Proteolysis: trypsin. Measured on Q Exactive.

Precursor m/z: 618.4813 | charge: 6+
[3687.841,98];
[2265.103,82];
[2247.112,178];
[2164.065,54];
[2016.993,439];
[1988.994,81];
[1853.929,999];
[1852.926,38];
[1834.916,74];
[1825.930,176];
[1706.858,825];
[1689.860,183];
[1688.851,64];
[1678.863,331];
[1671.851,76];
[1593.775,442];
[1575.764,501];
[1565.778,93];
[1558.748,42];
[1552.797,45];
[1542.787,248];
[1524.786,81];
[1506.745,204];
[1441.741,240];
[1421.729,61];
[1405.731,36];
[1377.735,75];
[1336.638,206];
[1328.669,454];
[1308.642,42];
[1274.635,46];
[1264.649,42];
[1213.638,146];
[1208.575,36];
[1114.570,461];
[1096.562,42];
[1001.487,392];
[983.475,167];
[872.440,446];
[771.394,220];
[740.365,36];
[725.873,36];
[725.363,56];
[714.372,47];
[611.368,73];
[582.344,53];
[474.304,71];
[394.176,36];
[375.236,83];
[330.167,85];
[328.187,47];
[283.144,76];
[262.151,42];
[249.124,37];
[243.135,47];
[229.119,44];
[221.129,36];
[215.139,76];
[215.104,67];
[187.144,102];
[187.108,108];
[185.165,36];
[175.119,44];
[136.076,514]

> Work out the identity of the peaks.
175.12 [y1], 262.15 [y2], 375.24 [y3], 474.30 [y4], 611.37 [y5], 714.37 [y6], 771.39 [y7], 872.44 [y8], 1001.49 [y9], 1114.57 [y10], 1213.64 [y11], 1328.67 [y12], 1441.74 [y13], 1542.79 [y14], 1689.86 [y15], 1852.93 [y16], 1524.79 [y27(2+)], 187.11 [b2], 1208.58 [b10], 1336.64 [b12], 725.36 [b13(2+)], 1506.75 [b14], 1593.78 [b15], 1706.86 [b16], 1853.93 [b17], 2016.99 [b18], 2164.07 [b19], 2265.10 [b20], 983.48 [y9-H2O], 1096.56 [y10-H2O], 1671.85 [y15-H2O], 1834.92 [y16-H2O], 1575.76 [b15-H2O], 1688.85 [b16-H2O], 2247.11 [b20-H2O], 1308.64 [a12], 1565.78 [a15], 1678.86 [a16], 1825.93 [a17], 1988.99 [a18], 187.14 [internal-TL-CO], 215.10 [internal-DV], 215.14 [internal-TL], 221.13 [internal-FT-CO], 229.12 [internal-LD], 243.14 [internal-LE], 249.12 [internal-FT], 328.19 [internal-LDV], 330.17 [internal-TLD], 136.08 [imm. Y]

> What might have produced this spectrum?
VSDAREHRQEAGLGSLFYFTLDVLETGCHVLSR
How sure: secure, 99%

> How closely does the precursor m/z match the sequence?
Computed m/z 618.4801, giving +1.9 ppm error.

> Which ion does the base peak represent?
Identity of m/z 1853.929: b17 - the first 17 residues (VSDAREHRQEAGLGSLF), charge 1+.